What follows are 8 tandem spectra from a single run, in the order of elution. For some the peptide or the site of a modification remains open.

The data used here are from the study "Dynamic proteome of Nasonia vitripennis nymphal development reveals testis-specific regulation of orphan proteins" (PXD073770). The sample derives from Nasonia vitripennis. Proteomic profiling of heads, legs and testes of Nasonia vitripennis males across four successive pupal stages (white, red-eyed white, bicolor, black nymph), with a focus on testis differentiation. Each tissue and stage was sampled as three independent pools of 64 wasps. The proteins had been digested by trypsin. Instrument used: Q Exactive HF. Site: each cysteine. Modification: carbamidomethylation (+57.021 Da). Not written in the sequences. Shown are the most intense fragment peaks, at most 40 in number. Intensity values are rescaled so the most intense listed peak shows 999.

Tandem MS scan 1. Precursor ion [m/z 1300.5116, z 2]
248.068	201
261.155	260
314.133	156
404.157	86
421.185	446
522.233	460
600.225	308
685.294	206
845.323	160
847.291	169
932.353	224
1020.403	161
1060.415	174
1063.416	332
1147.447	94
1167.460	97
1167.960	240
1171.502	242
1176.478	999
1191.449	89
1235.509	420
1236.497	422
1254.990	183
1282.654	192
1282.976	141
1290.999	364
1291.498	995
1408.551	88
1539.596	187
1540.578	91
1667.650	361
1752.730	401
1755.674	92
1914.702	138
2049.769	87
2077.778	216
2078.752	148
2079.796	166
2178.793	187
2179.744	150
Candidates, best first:
#1 SCPESGNDSGRFNMQSCYTCNK isolated at M+1, 99%
PTMs: only the fixed ones
Elemental formula: C101H155N33O40S4
Calculated mass: 2597.9992 Da
Protein's organism: Nasonia vitripennis
Identified fragments:
248.07: b2
261.16: y2
314.13: int. PES
404.16: y3-NH3
421.19: y3
522.23: y4
600.23: int. PESGND
685.29: y5
845.32: y6
847.29: b8
932.35: y7
1060.42: y8
1063.42: y18^2
1147.45: b11
1167.46: y20-H2O^2
1167.96: y20-NH3^2
1176.48: y20^2
1191.45: y9
1291.00: parent-H2O^2
1291.50: parent-NH3^2
1408.55: b13
1539.60: b14
1667.65: b15
1752.73: y14
1914.70: b17
2049.77: a18
2077.78: b18
2178.79: b19

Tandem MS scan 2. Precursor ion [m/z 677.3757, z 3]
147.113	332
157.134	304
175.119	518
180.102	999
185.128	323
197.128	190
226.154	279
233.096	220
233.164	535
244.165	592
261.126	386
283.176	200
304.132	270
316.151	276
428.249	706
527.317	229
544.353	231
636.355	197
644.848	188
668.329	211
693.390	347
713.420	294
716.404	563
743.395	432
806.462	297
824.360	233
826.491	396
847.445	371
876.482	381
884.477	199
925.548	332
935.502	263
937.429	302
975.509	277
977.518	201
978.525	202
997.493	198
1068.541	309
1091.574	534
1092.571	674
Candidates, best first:
#1 FIGPKPSVVQQMGDKVAAR isolated at M+2, 99%
PTMs: none
Elemental formula: C90H150N26O25S
Calculated mass: 2027.0986 Da
Protein's organism: Nasonia vitripennis
Identified fragments:
175.12: y1
233.16: a2
283.18: int. GPK
527.32: b10^2
544.35: y5
716.40: y7
743.40: y14^2
826.49: b8
847.45: y8
884.48: y17^2
925.55: b9
975.51: y9

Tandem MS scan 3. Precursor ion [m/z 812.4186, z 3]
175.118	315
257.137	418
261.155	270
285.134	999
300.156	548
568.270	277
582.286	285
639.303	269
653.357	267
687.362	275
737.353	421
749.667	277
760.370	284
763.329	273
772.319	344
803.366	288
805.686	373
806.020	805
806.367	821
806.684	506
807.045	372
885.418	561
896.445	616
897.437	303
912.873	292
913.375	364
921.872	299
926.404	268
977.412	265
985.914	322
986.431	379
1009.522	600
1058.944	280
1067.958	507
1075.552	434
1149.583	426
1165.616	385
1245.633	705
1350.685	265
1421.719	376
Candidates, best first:
#1 HFTEEQLKAGQGVISLQYGSNK isolated at M+1, 90%
PTMs: none
Elemental formula: C107H168N30O35
Calculated mass: 2433.2288 Da
Protein's organism: Nasonia vitripennis
Identified fragments:
257.14: a2
261.16: y2
285.13: b2
568.27: y5
772.32: b6
885.42: b7
896.45: y8
1009.52: y9
1075.55: y20^2
1165.62: y11
1350.69: y13
1421.72: y14

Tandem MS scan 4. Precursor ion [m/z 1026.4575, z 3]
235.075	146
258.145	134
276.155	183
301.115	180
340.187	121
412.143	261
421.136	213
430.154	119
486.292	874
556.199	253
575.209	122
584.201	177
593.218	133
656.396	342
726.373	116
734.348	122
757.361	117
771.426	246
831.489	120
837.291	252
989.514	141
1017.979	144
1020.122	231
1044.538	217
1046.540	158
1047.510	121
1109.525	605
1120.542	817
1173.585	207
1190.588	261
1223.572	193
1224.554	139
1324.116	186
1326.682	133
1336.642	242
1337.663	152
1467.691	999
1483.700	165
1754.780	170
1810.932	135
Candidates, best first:
#1 EDGQYEDPKQCDKFYECIDGLPIEK isolated at M+1, 90%
PTMs: only the fixed ones
Elemental formula: C133H198N32O48S2
Calculated mass: 3075.3478 Da
Protein's organism: Nasonia vitripennis
Identified fragments:
258.15: y2-H2O
276.16: y2
301.12: int. DGQ
340.19: int. PIE
412.14: b4-H2O
430.15: b4
486.29: y4
575.21: b5-H2O
593.22: b5
656.40: y6
757.36: int. PKQCDK
771.43: y7
837.29: b7
1020.12: parent-H2O^3
1044.54: y9
1120.54: y18^2
1173.59: y10
1324.12: y21^2
1336.64: y11
1483.70: y12

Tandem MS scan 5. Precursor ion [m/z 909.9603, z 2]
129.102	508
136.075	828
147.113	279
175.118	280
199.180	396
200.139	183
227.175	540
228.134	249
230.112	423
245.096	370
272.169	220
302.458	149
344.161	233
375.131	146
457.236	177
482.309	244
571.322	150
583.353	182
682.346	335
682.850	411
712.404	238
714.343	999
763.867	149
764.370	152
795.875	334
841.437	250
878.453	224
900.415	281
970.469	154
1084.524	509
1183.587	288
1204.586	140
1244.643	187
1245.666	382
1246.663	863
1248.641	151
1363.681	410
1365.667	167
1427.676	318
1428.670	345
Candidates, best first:
#1 LLYPM[+15.9949]VNEEETPLPR isolated at M+2, 98%
PTMs: oxidation on M5
Elemental formula: C81H129N19O26S
Calculated mass: 1815.9077 Da
Identified fragments:
136.08: imm(Y)
175.12: y1
199.18: a2
227.18: b2
245.10: int. PM[+15.9949]
272.17: y2
344.16: int. PM[+15.9949]V
482.31: y4
583.35: y5
682.35: y12-CH4SO^2
682.85: y12-CH4SO^2 isotope
712.40: y6
714.34: y12^2
795.88: y13^2
841.44: y7
970.47: y8
1084.52: y9
1183.59: y10
1363.68: y12-CH4SO
1427.68: y12
1428.67: y12 isotope

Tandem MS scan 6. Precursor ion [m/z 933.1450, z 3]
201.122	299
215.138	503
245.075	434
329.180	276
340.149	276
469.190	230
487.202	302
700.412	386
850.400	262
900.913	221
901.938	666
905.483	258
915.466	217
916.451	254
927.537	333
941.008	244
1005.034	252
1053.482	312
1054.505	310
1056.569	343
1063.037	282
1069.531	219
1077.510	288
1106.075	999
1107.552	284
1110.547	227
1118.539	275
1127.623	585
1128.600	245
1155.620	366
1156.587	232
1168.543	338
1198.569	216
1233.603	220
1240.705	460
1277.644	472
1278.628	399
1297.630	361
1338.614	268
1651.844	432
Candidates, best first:
#1 ELDEVSDQAGQREVIAENLQANVLR isolated at M+1, 90%
PTMs: none
Elemental formula: C116H194N36O44
Calculated mass: 2795.4050 Da
Identified fragments:
215.14: a2
245.08: int. DE
340.15: b3-H2O
469.19: b4-H2O
487.20: b4
700.41: y6
905.48: y16^2
927.54: y8
941.01: y17^2
1005.03: y18^2
1056.57: y9
1106.08: y20^2
1127.62: y10
1155.62: y21^2
1240.71: y11
1277.64: y23^2

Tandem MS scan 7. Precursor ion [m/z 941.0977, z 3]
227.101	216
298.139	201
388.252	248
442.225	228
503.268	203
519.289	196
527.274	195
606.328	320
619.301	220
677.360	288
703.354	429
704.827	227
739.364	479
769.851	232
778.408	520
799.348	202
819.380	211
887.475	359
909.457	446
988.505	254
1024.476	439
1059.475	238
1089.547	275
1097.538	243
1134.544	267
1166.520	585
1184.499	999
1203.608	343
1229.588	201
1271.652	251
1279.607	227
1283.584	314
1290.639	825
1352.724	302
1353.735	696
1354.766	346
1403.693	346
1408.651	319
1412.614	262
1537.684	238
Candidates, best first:
#1 KSPEPEAPASGDLEEVCDMTASMIQK isolated at M+1, 99%
PTMs: only the fixed ones
Elemental formula: C116H190N30O45S3
Calculated mass: 2819.2663 Da
Identified fragments:
227.10: int. PE
298.14: int. PEA
388.25: y3
442.23: b4
519.29: y4
606.33: y5
677.36: y6
704.83: b14^2
739.36: b7
778.41: y7
819.38: b8-NH3
909.46: y8
1024.48: y9
1166.52: b12
1184.50: y10
1279.61: b13
1283.58: y11
1408.65: b14
1412.61: y12
1537.68: b15

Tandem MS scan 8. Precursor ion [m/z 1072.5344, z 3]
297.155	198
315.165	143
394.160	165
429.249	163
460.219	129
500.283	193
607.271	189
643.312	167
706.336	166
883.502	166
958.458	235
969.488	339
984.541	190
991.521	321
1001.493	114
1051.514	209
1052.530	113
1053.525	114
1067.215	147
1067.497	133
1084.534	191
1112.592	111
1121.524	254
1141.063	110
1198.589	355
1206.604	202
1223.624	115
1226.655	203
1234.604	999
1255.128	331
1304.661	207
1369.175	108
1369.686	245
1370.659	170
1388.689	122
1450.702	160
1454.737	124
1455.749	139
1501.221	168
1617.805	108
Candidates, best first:
#1 NVTYEVIDITEP[+15.9949]GKEAEKEYMQLNSVAK isolated at M+1, 55%
#2 NVTYEVIDITEPGKEAEKEYM[+15.9949]QLNSVAK isolated at M+1, 30%
Protein's organism: Nasonia vitripennis
Identified fragments (best match):
297.16: b3-H2O
315.17: b3
394.16: int. TYE
460.22: b4-H2O
500.28: y5-H2O
607.27: b5
706.34: b6
969.49: y17^2
1053.53: y9
1084.53: y19^2
1141.06: y20^2
1198.59: y21^2
1255.13: y22^2
1304.66: y23^2
1369.18: y24^2
1369.69: y24^2 isotope
1450.70: y25^2
1501.22: y26^2